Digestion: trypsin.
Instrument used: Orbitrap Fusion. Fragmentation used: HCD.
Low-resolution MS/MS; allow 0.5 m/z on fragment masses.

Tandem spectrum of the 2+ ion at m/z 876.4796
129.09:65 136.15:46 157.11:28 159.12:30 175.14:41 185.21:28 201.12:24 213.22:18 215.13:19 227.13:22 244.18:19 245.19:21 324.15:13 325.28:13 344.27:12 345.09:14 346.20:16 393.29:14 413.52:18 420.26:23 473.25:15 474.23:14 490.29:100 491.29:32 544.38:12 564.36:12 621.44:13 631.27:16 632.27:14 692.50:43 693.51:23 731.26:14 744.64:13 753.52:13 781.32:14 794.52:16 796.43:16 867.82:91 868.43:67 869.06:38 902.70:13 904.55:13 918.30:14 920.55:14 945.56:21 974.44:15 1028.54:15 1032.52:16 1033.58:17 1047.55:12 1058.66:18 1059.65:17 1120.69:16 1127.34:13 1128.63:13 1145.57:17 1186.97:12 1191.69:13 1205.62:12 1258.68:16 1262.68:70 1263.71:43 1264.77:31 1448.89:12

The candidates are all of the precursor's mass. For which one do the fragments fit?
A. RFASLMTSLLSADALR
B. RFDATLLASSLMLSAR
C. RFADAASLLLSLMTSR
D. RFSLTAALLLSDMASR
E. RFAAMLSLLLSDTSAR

Option C, RFADAASLLLSLMTSR.

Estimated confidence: 99%
Identified fragments:
m/z 129.09: a1+
m/z 157.11: y1-H2O+
m/z 175.14: y1+
m/z 244.18: y2-H2O+
m/z 245.19: y2-NH3+
m/z 346.20: y3-NH3+
m/z 473.25: b4-NH3+
m/z 490.29: b4+
m/z 491.29: b4+ isotope
m/z 544.38: b5-NH3+
m/z 867.82: prec-H2O++
m/z 868.43: prec-NH3++
m/z 920.55: y8+
m/z 945.56: b9+
m/z 1033.58: y9+
m/z 1058.66: b10+
m/z 1120.69: y10+
m/z 1128.63: b11-NH3+
m/z 1145.57: b11+
m/z 1191.69: y11+
m/z 1258.68: b12+
m/z 1262.68: y12+
m/z 1263.71: y12+ isotope
m/z 1448.89: y14+